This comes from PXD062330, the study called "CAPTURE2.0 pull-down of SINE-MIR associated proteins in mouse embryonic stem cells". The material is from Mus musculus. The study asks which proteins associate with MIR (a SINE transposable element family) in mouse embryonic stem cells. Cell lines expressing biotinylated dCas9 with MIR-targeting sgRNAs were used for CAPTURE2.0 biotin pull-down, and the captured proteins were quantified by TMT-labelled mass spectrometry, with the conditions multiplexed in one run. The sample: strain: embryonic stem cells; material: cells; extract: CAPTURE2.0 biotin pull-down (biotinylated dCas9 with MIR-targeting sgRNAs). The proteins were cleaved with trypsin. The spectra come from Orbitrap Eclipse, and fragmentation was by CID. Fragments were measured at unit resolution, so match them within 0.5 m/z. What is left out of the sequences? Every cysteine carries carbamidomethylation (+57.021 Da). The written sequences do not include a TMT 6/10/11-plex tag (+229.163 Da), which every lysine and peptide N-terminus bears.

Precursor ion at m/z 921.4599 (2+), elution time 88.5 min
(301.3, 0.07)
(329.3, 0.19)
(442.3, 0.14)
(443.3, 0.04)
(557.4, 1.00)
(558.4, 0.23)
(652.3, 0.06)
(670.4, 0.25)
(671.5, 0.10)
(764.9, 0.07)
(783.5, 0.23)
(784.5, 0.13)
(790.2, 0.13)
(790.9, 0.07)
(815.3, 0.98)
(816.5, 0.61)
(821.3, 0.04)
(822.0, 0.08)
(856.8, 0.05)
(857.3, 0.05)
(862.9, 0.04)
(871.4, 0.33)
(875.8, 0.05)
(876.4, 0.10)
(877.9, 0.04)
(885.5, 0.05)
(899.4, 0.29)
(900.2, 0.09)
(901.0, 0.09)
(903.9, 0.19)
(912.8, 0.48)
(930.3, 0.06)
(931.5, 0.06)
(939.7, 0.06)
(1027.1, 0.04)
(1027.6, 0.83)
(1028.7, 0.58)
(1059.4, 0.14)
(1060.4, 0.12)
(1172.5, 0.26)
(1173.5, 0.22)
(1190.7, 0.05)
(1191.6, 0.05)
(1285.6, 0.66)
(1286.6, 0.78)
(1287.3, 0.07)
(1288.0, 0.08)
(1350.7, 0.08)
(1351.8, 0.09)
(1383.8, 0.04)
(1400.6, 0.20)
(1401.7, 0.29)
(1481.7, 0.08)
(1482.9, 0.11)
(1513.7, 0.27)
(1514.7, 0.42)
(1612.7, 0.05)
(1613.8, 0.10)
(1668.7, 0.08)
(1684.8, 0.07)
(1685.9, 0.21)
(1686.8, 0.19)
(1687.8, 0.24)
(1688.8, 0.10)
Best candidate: VLDILEDYCMWR
Certainty: firm, 99%
Not ruled out: n/a
Formula: C80[13C]4H129N18[15N]O23S2
Intensity explained: 62%
Measured neutral mass: 1840.905 Da
Residues the ladder does not order: W11-R12
Peak labels: 301.3: a1 | 329.3: b1 | 442.3: b2 | 443.3: b2 M+1 | 557.4: b3 | 558.4: b3 M+1 | 652.3: y4 | 670.4: b4 | 671.5: b4 M+1 | 783.5: b5 | 784.5: b5 M+1 | 815.3: y5 | 816.5: y5 M+1 | 912.8: precursor-H2O(2+) | 930.3: y6 | 1027.6: b7 | 1028.7: b7 M+1 | 1059.4: y7 | 1060.4: y7 M+1 | 1172.5: y8 | 1173.5: y8 M+1 | 1190.7: b8 | 1285.6: y9 | 1350.7: b9 | 1400.6: y10 | 1481.7: b10 | 1513.7: y11